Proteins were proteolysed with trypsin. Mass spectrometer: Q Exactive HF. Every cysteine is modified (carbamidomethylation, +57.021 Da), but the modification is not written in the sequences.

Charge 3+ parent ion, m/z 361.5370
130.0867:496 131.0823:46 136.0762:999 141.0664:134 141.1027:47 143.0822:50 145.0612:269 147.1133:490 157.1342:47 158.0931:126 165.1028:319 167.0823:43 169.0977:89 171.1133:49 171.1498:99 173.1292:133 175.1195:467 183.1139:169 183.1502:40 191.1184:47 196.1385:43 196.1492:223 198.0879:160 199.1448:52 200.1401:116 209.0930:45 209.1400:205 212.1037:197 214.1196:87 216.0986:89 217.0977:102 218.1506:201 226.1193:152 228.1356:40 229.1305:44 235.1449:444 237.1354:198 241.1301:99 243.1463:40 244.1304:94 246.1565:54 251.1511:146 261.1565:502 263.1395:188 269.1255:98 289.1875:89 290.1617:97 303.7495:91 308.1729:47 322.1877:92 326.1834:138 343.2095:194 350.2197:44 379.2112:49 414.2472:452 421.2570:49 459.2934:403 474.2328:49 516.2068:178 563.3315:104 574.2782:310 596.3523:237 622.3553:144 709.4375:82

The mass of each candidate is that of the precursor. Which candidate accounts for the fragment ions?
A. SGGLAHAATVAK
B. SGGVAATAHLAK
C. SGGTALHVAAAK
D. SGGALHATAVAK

C, which is SGGTALHVAAAK.

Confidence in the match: 99%
Peak labels:
147.1133,y1
218.1506,y2
289.1875,y3
459.2934,y5
596.3523,y6
709.4375,y7
145.0612,b2
130.0867,y1-NH3
200.1401,y2-H2O
198.0879,internal-GGT-H2O
214.1196,internal-AAA
216.0986,internal-GGT
308.1729,internal-HVA
322.1877,internal-ALH
350.2197,internal-LHV
379.2112,internal-HVAA
421.2570,internal-ALHV